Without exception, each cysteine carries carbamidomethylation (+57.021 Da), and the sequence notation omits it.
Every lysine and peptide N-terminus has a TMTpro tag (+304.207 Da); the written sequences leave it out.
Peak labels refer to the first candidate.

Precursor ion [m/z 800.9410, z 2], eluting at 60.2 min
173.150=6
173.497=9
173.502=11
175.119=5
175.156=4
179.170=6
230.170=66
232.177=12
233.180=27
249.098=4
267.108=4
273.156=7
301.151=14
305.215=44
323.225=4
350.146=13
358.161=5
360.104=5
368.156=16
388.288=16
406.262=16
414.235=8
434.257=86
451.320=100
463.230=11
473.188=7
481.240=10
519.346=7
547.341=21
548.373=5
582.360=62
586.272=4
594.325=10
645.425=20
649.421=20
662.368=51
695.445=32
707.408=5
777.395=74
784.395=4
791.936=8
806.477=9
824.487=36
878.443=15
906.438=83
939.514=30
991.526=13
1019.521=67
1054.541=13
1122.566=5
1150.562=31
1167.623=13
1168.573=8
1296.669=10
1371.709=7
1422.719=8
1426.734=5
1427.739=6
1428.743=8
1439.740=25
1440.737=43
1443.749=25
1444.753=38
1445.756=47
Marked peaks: y1 +K at 451.320 | y2 +M at 582.360 | y3 +L at 695.445 | y4 +E at 824.487 | y5 +D at 939.514 | y6 +D at 1054.541 | y7 +L at 1167.623 | b1 +E at 434.257 | b2 +L at 547.341 | b3 +D at 662.368 | b4 +D at 777.395 | b5 +E at 906.438 | b6 +L at 1019.521 | b7 +M at 1150.562 | y4-H2O at 806.477 | a1 at 406.262 | a2 at 519.346 | a5 at 878.443 | a6 at 991.526 | a7 at 1122.566 | precursor-H2O++ at 791.936 | internal DEL at 358.161 | internal DDE at 360.104 | internal LDDE at 473.188 | intact tag at 305.215
Likeliest peptide: ELDDELMK
Confidence: 0.99
Could also be: -
Theoretical neutral mass: 1599.8675 Da | Error: -0.0 ppm | Explained intensity: 60% | Bonds covered: 7 of 7 | Protein match: Ketimine reductase mu-crystallin (Crym, Q9QYU4) | Residues: 234-241 | Taxon: Rattus norvegicus | Measured neutral mass: 1599.867 Da | Residues the ladder does not order: none

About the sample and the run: The sample was obtained from Rattus norvegicus. Proteins were subjected to digestion with trypsin. The instrument in this experiment was Orbitrap Fusion; ions were fragmented by HCD.